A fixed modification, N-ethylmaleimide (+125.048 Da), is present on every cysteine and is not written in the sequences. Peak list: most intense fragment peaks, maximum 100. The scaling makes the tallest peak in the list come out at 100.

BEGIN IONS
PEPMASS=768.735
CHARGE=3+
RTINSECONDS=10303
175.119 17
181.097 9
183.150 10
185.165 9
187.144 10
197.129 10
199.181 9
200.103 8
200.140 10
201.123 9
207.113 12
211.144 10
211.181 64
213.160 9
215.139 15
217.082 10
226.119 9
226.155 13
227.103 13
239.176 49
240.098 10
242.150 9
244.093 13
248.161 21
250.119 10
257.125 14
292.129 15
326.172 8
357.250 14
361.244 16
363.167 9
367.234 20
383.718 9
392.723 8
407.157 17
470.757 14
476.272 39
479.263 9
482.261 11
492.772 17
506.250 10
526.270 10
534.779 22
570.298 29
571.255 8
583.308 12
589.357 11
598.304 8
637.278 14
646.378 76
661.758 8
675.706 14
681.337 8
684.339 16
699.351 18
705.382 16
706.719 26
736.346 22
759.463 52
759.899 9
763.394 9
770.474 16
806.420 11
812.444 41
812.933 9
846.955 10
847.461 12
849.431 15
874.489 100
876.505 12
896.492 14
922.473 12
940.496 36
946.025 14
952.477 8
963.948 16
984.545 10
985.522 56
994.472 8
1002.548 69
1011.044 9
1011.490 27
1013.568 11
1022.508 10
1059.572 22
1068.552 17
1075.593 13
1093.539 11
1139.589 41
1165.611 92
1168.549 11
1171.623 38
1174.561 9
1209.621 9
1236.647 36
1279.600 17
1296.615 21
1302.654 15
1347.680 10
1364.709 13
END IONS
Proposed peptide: KPPQM(+15.99)TIQQAYQDLGIDLTK [high, 99%]
Formula: C101H166N26O33S
Precursor neutral mass: 2303.183 Da
Ion assignments: {"187.144": "internal-TI-28", "197.129": "internal-TI-18", "200.103": "internal-QA", "215.139": "internal-TI", "226.119": "internal-PQ", "226.155": "b2", "242.150": "internal-IQ", "244.093": "internal-QD", "248.161": "y2", "257.125": "internal-QQ", "292.129": "internal-YQ", "361.244": "y3", "363.167": "internal-QAY", "407.157": "internal-YQD", "476.272": "y4", "492.772": "y9-18^2", "526.270": "b9-17^2", "534.779": "b9^2", "570.298": "b10^2", "571.255": "internal-PPQM(+15.99)T", "583.308": "y10^2", "589.357": "y5", "598.304": "b5", "646.378": "y6", "681.337": "b6-18", "684.339": "internal-PPQM(+15.99)TI", "699.351": "b6", "759.463": "y7", "874.489": "y8", "940.496": "b8", "984.545": "y9-18", "985.522": "y9-17", "1002.548": "y9", "1068.552": "b9", "1075.593": "b10-64", "1139.589": "b10", "1165.611": "y10", "1236.647": "y11", "1302.654": "b11", "1347.680": "y12-17", "1364.709": "y12"}

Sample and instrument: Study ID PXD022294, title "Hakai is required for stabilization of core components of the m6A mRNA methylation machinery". Sample species: Drosophila melanogaster. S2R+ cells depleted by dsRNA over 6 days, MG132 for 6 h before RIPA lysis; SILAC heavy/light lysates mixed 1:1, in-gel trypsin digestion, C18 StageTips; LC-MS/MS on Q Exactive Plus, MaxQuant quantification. The sample: strain: S2R+; material: cells; genotype: control knockdown (lacZ dsRNA). Digested with trypsin. Instrument and fragmentation method: Q Exactive Plus, HCD.